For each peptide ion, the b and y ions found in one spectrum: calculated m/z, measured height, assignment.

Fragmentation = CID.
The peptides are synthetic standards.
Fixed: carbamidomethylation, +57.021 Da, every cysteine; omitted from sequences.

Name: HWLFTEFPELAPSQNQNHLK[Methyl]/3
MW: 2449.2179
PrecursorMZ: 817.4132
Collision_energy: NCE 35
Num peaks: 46
274.213 1 y2
324.146 14 b2
327.190 1 y5^2
411.271 4 y3
437.230 4 b3
481.232 2 b7^2
491.757 2 y8^2
525.314 3 y4
529.758 4 b8^2
540.283 54 y9^2
575.802 10 y10^2
584.298 2 b4
594.280 10 b9^2
632.344 7 y11^2
650.822 14 b10^2
653.373 6 y5
685.346 5 b5
686.340 14 b11^2
696.865 3 y12^2
734.867 9 b12^2
745.392 23 y13^2
767.416 10 y6
778.383 13 b13^2
842.412 5 b14^2
883.447 3 y15^2
895.474 3 y7
899.433 2 b15^2
933.971 9 y16^2
961.457 39 b7
963.463 2 b16^2
982.506 9 y8
1007.505 28 y17^2
1020.484 1 b17^2
1058.509 2 b8
1064.047 78 y18^2
1079.559 100 y9
1089.014 6 b18^2
1145.556 5 b19^2
1150.596 18 y10
1157.087 22 y19^2
1187.552 25 b9
1263.680 2 y11
1300.636 10 b10
1371.673 27 b11
1392.723 2 y12
1489.776 6 y13

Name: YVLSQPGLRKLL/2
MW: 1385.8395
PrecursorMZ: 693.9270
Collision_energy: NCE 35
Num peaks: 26
245.186 3 y2
263.139 15 b2
350.247 1 y6^2
373.281 4 y3
376.223 8 b3
398.774 10 y7^2
463.255 7 b4
506.319 15 y9^2
507.790 3 b9^2
529.382 14 y4
562.861 69 y10^2
571.838 18 b10^2
591.314 16 b5
612.395 8 y11^2
628.380 69 b11^2
642.466 10 y5
699.488 3 y6
745.388 3 b7
796.540 100 y7
858.472 4 b8
924.599 15 y8
1011.631 19 y9
1014.573 7 b9
1124.715 15 y10
1142.668 7 b10
1255.752 1 b11

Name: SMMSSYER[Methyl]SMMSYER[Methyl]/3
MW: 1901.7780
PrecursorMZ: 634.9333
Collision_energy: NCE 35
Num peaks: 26
219.080 7 b2
318.177 1 y2
350.120 5 b3
415.680 1 y6^2
437.152 2 b4
481.241 6 y3
493.707 2 b8^2
524.184 1 b5
537.223 3 b9^2
544.255 4 y8^2
568.273 14 y4
602.743 21 b10^2
608.776 7 y9^2
668.264 9 b11^2
690.308 10 y10^2
699.313 31 y5
711.780 4 b12^2
733.824 15 y11^2
777.340 46 y12^2
793.311 2 b13^2
830.354 2 y6
842.860 100 y13^2
857.833 1 b14^2
917.386 2 y7
1073.439 2 b9
1204.479 2 b10

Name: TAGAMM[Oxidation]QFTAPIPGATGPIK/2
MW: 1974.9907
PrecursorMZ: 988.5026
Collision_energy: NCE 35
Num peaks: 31
357.250 1 y3
414.271 5 y4
432.191 1 b5
515.319 5 y5
586.356 2 y6
643.377 3 y7
707.285 6 b7
740.430 100 y8
772.911 4 y15^2
838.431 4 y16^2
853.514 2 y9
854.354 13 b8
873.950 4 y17^2
902.460 11 y18^2
937.979 4 y19^2
950.567 90 y10
955.401 12 b9
1021.604 33 y11
1026.438 19 b10
1122.652 35 y12
1123.491 11 b11
1236.575 50 b12
1269.720 17 y13
1333.628 2 b13
1390.649 2 b14
1397.779 10 y14
1461.687 4 b15
1544.814 6 y15
1562.734 4 b16
1619.756 2 b17
1829.892 4 b19

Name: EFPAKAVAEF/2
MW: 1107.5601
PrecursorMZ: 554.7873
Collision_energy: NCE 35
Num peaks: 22
166.086 20 y1
277.118 30 b2
295.129 11 y2
332.687 1 y6^2
366.166 36 y3
372.208 4 b7^2
374.171 3 b3
407.727 6 b8^2
416.732 100 y8^2
445.208 3 b4
465.234 7 y4
472.248 16 b9^2
490.266 13 y9^2
536.271 81 y5
573.303 3 b5
644.340 3 b6
664.366 9 y6
735.404 5 y7
743.409 10 b7
814.446 5 b8
832.456 62 y8
943.488 9 b9

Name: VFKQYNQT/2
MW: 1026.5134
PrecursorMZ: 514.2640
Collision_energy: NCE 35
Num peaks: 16
247.144 29 b2
248.124 14 y2
362.167 23 y3
375.239 8 b3
390.706 2 b6^2
391.196 7 y6^2
454.735 60 b7^2
464.730 13 y7^2
503.298 17 b4
525.230 4 y4
653.289 14 y5
666.361 31 b5
780.404 23 b6
781.384 100 y6
908.462 5 b7
928.452 8 y7

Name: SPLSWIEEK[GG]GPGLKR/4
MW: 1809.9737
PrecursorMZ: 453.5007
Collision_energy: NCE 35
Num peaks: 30
175.119 2 y1
185.092 12 b2
285.690 9 y5^2
290.515 2 y7^3
298.176 8 b3
303.214 2 y2
314.200 24 y6^2
333.530 7 y8^3
376.544 14 y9^3
385.208 4 b4
416.298 3 y3
435.269 36 y7^2
473.319 2 y4
476.265 20 y11^3
499.791 68 y8^2
505.276 42 y12^3
542.970 87 y13^3
546.295 7 b14^3
564.312 100 y9^2
570.372 2 y5
571.287 22 b5
575.321 29 y14^3
592.801 3 b9^2
620.854 38 y10^2
627.394 3 y6
684.372 14 b6
713.894 16 y11^2
757.410 14 y12^2
813.414 3 b7
813.952 1 y13^2

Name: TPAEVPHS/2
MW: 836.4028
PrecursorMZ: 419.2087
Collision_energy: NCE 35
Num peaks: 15
199.108 20 b2
243.109 6 y2
270.145 6 b3
320.158 12 y6^2
340.162 21 y3
366.687 64 b7^2
368.685 100 y7^2
399.187 27 b4
439.230 13 y4
498.256 8 b5
568.273 12 y5
595.309 11 b6
639.310 54 y6
732.367 1 b7
736.362 6 y7

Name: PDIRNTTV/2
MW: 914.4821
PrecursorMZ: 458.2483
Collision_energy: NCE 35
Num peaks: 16
213.087 24 b2
219.134 13 y2
298.661 6 b5^2
320.182 1 y3
326.171 7 b3
349.185 21 b6^2
399.709 100 b7^2
409.722 1 y7^2
434.225 1 y4
482.272 10 b4
590.326 15 y5
596.315 7 b5
697.363 25 b6
703.410 30 y6
798.410 21 b7
818.437 18 y7

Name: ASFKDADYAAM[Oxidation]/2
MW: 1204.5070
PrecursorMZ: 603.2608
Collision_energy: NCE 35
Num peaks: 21
237.090 30 y2
308.127 21 y3
434.240 4 b4
449.701 1 b8^2
450.692 2 y8^2
471.191 23 y4
485.219 7 b9^2
520.738 7 b10^2
524.226 17 y9^2
549.267 4 b5
567.742 7 y10^2
586.218 73 y5
620.304 15 b6
657.255 2 y6
735.331 26 b7
772.282 6 y7
898.394 46 b8
900.377 13 y8
969.431 63 b9
1040.468 100 b10
1047.445 3 y9